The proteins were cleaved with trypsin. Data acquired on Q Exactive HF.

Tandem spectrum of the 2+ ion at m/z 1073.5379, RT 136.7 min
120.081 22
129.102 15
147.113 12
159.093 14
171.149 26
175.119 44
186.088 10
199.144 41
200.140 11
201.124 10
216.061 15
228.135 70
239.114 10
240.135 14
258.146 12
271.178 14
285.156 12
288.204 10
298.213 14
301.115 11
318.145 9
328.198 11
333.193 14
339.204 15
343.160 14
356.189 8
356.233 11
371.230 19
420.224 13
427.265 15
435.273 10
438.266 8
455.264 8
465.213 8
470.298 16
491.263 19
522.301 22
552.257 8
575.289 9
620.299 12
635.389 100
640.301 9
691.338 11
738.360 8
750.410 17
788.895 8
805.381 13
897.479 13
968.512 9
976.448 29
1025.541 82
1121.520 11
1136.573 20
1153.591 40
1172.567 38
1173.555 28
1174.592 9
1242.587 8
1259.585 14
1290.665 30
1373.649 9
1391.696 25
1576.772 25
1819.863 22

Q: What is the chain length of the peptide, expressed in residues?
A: The peptide is 21 residues long.

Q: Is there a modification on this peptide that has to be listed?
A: No modifications to list.

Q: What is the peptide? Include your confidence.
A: GGIVGADGQTHQGAFDLSFLR
How sure: secure
Runners-up: nothing close

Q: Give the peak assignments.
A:
Imm-F 120.08
y1 175.12
internal-GQ 186.09
a3 200.14
internal-LS 201.12
b3 228.14
internal-TH 239.11
y2-NH3 271.18
y2 288.20
internal-DGQ 301.12
internal-VGAD 343.16
a6 427.27
y3 435.27
b6 455.26
y4 522.30
b12-H2O^2 552.26
y5 635.39
y6 750.41
y14^2 788.90
y7 897.48
y8 968.51
b11-NH3 976.45
y9 1025.54
b12 1121.52
y10-NH3 1136.57
y10 1153.59
y11 1290.67
y12 1391.70
y14 1576.77
y17 1819.86
Looks chimeric with: VVVTGLGM(ox)LSPVGNNAEASWK (2+), giving y1 147.11, b2 199.14, b3 298.21, y2 333.19, y3 420.22, y4 491.26, y5 620.30, y6 691.34, y7 805.38, y11 1172.57